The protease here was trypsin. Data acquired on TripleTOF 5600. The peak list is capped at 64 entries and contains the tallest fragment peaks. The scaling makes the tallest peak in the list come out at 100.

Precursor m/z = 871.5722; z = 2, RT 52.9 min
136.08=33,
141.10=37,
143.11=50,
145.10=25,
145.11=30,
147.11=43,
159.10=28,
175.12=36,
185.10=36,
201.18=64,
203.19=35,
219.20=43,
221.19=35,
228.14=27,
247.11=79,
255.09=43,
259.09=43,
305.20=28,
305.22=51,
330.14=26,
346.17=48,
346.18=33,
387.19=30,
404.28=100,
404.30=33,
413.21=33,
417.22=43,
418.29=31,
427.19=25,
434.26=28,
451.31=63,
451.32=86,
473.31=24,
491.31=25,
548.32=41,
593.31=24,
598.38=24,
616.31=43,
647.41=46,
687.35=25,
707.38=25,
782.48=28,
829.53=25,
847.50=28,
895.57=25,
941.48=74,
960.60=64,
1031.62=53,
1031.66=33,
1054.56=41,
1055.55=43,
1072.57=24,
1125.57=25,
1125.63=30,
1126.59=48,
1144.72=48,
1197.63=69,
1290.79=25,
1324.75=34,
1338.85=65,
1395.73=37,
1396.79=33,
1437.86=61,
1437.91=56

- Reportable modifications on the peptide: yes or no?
  Yes, namely an iTRAQ 8-plex tag on the N-terminus and an iTRAQ 8-plex tag on K11.

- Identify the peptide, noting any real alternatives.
  (itraq8)-VSGVSLLALFK(itraq8) (99%)

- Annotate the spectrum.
  404.28 b(1)+, 451.32 y(1)+, 491.31 b(2)+, 598.38 y(2)+, 647.41 b(4)+, 960.60 b(7)+, 1144.72 b(9)+, 1338.85 y(10)+